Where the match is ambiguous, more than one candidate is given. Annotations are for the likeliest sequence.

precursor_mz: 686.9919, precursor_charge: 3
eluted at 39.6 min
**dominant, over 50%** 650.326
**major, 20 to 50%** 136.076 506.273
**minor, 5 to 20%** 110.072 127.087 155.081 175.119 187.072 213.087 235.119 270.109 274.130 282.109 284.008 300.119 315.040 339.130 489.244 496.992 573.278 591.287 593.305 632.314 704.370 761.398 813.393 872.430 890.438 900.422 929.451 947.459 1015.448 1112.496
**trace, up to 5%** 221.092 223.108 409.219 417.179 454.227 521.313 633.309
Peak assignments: 175.119 y1+ +R; 409.219 y3+ +SF; 506.273 y4+ +P; 593.305 y5+ +S; 650.326 y6+ +G; 813.393 y7+ +Y; 900.422 y8+ +S; 1015.448 y9+ +D; 1112.496 y10+ +P; 235.119 b2+ +HP; 591.287 b6+; 704.370 b7+ +L; 761.398 b8+ +G; 890.438 b9+ +Q(+0.98); 947.459 b10+ +G; 489.244 y4-NH3+; 632.314 y6-H2O+; 274.130 b3-H2O+; 573.278 b6-H2O+; 872.430 b9-H2O+; 929.451 b10-H2O+; 127.087 int. PG-CO; 155.081 int. PG; 187.072 int. GE; 213.087 int. PD; 221.092 int. YG; 270.109 int. GPD; 282.109 int. PDS-H2O; 300.119 int. PDS; 454.227 int. PGLGE; 110.072 immonium H; 136.076 immonium Y
Match: HPGLGELGQ(+0.98)GPDSYGSPSFR
Match confidence: 0.99
Mods: deamidation on Q9 | Chemical formula: C90H131N25O31 | Calculated monoisotopic mass: 2057.9443 Da | Order not fixed by the main ion series: H1-P2, G3-E6, S18-F19

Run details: This one is from Homo sapiens. Protease used: trypsin. The fragmentation method was HCD.